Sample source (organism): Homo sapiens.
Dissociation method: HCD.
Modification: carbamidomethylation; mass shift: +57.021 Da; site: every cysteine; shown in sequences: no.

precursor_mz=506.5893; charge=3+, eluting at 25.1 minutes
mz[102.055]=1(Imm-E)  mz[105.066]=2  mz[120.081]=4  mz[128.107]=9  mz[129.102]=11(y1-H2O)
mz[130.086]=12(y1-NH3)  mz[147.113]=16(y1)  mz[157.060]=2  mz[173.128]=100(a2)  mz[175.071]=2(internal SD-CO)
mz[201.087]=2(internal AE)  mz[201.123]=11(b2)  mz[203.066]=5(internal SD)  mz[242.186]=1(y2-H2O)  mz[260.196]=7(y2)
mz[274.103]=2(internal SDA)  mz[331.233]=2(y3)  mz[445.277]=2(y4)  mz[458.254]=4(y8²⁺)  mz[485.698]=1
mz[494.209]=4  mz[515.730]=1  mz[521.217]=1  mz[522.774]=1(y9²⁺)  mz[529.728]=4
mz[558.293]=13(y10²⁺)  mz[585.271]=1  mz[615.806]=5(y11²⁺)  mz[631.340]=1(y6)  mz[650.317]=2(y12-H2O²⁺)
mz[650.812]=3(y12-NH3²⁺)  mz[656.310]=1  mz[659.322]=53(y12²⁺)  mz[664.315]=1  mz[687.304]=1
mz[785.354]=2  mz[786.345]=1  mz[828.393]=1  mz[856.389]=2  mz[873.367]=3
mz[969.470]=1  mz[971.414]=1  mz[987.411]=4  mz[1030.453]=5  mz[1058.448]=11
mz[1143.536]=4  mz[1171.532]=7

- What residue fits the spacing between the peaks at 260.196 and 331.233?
  They sit 71.037 apart, and that matches alanine (A) (residue mass 71.037).

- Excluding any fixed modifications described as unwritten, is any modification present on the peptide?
  No, none to report.

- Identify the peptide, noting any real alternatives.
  {"SISDAEQRGENALK": "99%"}

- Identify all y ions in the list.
  y1, y2, y3, y4, y6, y8, y9, y10, y11 and y12.